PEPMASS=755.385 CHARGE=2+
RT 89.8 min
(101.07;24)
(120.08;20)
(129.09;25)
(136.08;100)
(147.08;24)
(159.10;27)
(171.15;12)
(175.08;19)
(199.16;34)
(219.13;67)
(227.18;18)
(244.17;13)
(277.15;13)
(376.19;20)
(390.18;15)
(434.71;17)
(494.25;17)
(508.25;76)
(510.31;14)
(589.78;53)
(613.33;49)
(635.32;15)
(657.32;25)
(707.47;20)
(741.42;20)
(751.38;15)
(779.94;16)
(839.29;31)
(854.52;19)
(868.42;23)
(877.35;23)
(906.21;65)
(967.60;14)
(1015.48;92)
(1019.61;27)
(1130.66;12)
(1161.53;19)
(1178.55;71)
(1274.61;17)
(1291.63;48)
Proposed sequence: VVEQSNPNFYLIS
Confidence: 85%
Next best: something unlisted, 15%
PTMs: none
Molecular formula: C69H104N16O22
Explained intensity: 45%
Cleavage: one end was not made by the enzyme
Order not fixed by the main ion series: V1-N6, P7-N8, I12-S13
Fragment annotation:
(101.07;24) Q immonium
(120.08;20) F immonium
(129.09;25) n/a
(136.08;100) Y immonium
(147.08;24) n/a
(159.10;27) n/a
(171.15;12) n/a
(175.08;19) n/a
(199.16;34) n/a
(219.13;67) y2
(227.18;18) internal LI
(244.17;13) n/a
(277.15;13) internal YL
(376.19;20) n/a
(390.18;15) n/a
(434.71;17) n/a
(494.25;17) n/a
(508.25;76) n/a
(510.31;14) n/a
(589.78;53) n/a
(613.33;49) n/a
(635.32;15) internal PNFYL
(657.32;25) b6
(707.47;20) n/a
(741.42;20) n/a
(751.38;15) n/a
(779.94;16) n/a
(839.29;31) n/a
(854.52;19) n/a
(868.42;23) b8
(877.35;23) n/a
(906.21;65) n/a
(967.60;14) n/a
(1015.48;92) b9
(1019.61;27) n/a
(1130.66;12) n/a
(1161.53;19) b10-NH3
(1178.55;71) b10
(1274.61;17) b11-NH3
(1291.63;48) b11

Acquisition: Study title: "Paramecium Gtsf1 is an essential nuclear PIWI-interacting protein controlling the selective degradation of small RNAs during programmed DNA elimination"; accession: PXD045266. Sample source (organism): Paramecium triaurelia. Sample conditions: strain: 51; material: whole cells; time: about 1.5 h before onset of autogamy; extract: anti-FLAG immunoprecipitation. Enzyme: trypsin. Instrument: LTQ Orbitrap Elite.